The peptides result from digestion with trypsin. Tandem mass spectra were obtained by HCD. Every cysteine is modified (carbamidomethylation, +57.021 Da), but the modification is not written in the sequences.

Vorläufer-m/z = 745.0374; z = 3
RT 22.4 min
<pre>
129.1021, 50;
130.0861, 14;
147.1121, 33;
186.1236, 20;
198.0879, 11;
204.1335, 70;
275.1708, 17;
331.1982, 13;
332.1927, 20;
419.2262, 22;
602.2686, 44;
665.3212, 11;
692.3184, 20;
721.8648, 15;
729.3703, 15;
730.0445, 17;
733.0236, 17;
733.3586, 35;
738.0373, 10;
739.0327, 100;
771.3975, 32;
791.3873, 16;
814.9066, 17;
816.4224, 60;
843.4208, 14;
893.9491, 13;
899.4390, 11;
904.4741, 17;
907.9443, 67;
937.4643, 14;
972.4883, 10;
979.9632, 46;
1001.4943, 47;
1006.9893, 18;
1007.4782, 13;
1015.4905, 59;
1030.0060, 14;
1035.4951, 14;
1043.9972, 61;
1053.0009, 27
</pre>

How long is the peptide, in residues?
The peptide is 21 residues long.

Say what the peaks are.
m/z 147.1121: y1
m/z 204.1335: y2
m/z 275.1708: y3
m/z 332.1927: y4
m/z 419.2262: y5
m/z 692.3184: y8
m/z 791.3873: y9
m/z 904.4741: y10
m/z 816.4224: y16 2+
m/z 602.2686: b5
m/z 665.3212: b11 2+
m/z 721.8648: b12 2+
m/z 771.3975: b13 2+
m/z 814.9066: b14 2+
m/z 843.4208: b15 2+
m/z 907.9443: b16 2+
m/z 979.9632: b18 2+
m/z 1015.4905: b19 2+
m/z 1043.9972: b20 2+
m/z 129.1021: y1-H2O
m/z 130.0861: y1-NH3
m/z 186.1236: y2-H2O
m/z 899.4390: b16-NH3 2+
m/z 1006.9893: b19-NH3 2+
m/z 1035.4951: b20-NH3 2+
m/z 739.0327: precursor-H2O 3+

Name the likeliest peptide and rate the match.
QMARDERNQSIIVSGESGAGK (confidence 99%)

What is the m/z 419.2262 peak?
m/z 419.2262 is identified as y5, representing the last 5 residues (SGAGK), charge 1+.